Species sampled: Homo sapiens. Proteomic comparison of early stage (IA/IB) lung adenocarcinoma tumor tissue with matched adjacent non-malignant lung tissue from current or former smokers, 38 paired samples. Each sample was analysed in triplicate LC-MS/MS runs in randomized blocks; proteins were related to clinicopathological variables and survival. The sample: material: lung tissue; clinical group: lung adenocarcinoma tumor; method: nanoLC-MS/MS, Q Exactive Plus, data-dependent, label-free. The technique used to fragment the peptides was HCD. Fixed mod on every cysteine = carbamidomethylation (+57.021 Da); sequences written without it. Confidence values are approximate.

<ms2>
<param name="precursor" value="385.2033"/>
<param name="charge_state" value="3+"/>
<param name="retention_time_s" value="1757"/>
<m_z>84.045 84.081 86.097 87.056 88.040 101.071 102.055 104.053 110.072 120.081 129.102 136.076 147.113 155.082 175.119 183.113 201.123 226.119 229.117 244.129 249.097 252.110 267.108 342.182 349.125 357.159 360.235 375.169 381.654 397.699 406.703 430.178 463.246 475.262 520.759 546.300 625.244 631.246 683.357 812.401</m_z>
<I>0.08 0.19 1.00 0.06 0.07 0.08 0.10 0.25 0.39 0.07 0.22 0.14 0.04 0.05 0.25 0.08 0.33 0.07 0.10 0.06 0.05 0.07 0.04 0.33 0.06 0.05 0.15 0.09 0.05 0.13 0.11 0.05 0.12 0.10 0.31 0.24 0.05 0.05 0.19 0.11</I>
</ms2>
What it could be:
* LDIEHADGKR (0.99)
Calculated mass: 1152.5887 Da
Bond coverage: 8 of 9
Protein: Neutral alpha-glucosidase AB (GANAB, Q14697)
Measured neutral mass: 1152.588 Da
Identified fragments: 86.097 immonium L/I, 110.072 immonium H, 342.182 y6++, 201.123 a2, 520.759 y9++, 175.119 y1, 546.300 y5, 84.081 immonium K-NH3, 683.357 y6, 360.235 y3, 397.699 y7-H2O++, 463.246 y8++, 812.401 y7, 406.703 y7++, 475.262 y4, 102.055 immonium E, 229.117 b2, 84.045 immonium E-H2O, 88.040 immonium D, 249.097 int EH-H2O, 267.108 int EH